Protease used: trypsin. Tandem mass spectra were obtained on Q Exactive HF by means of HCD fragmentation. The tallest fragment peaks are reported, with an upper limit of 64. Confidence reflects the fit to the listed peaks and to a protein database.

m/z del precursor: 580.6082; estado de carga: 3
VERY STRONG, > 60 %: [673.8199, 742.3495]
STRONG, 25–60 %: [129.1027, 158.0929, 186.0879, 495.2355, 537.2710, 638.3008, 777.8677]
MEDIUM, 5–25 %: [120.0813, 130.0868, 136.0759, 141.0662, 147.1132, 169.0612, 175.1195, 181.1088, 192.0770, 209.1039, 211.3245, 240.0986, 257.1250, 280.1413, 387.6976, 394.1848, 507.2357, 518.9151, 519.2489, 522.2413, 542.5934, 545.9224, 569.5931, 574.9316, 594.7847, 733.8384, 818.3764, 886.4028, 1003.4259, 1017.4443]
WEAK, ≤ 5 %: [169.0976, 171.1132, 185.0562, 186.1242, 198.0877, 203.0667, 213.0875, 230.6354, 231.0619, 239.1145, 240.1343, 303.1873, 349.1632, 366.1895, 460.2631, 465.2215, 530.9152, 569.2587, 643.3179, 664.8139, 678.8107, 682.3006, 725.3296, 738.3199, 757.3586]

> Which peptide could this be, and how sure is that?
NAAHASDAVENAERER
Assignment confidence: very high
Alternatives: none found

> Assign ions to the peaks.
158.0929 a2+, 169.0612 b2-NH3+, 171.1132 AV internal, 175.1195 y1+, 181.1088 AH-CO internal, 185.0562 SD-H2O internal, 186.0879 b2+, 203.0667 SD internal, 209.1039 AH internal, 230.6354 y3++, 239.1145 b3-H2O+, 240.0986 b3-NH3+, 257.1250 b3+, 280.1413 AAH internal, 366.1895 a4+, 387.6976 y6++, 394.1848 b4+, 460.2631 y3+, 465.2215 b5+, 495.2355 y13+++, 518.9151 y14+++, 519.2489 y14+++ iso1, 537.2710 y9++, 542.5934 y15+++, 574.9316 parent-NH3+++, 594.7847 y10++, 638.3008 y11++, 643.3179 y5-NH3+, 664.8139 y12-H2O++, 673.8199 y12++, 733.8384 y13-NH3++, 738.3199 b8+, 742.3495 y13++, 757.3586 y6-NH3+, 777.8677 y14++, 886.4028 y7-NH3+